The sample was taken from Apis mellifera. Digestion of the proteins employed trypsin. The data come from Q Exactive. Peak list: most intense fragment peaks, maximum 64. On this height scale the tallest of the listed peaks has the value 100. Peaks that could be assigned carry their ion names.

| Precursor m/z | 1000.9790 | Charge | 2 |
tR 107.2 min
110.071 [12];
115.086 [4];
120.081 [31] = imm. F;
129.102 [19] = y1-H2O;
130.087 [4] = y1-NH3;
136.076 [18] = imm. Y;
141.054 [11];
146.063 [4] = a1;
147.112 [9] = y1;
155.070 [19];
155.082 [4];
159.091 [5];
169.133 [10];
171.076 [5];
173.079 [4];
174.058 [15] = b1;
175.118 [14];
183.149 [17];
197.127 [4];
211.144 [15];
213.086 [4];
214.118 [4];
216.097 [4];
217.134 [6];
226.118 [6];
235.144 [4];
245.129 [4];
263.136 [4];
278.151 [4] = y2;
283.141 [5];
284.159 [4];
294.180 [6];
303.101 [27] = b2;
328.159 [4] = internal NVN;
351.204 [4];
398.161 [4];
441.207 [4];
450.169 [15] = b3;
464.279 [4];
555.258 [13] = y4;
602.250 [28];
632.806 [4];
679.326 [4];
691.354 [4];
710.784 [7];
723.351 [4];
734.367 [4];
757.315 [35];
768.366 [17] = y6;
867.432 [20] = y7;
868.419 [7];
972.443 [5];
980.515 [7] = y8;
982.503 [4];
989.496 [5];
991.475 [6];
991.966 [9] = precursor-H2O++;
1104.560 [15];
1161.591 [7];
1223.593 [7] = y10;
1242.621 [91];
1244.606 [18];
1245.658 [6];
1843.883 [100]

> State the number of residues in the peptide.
It has 16 residues.

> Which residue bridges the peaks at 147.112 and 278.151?
Between the peaks lies a gap of 131.039, matching methionine (M), for which the residue mass is 131.040.

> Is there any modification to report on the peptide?
Yes - acetylation on the N-terminus.

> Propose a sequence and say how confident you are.
(ac)-MEFSQLENIVNVNYMK (very strong, 99%)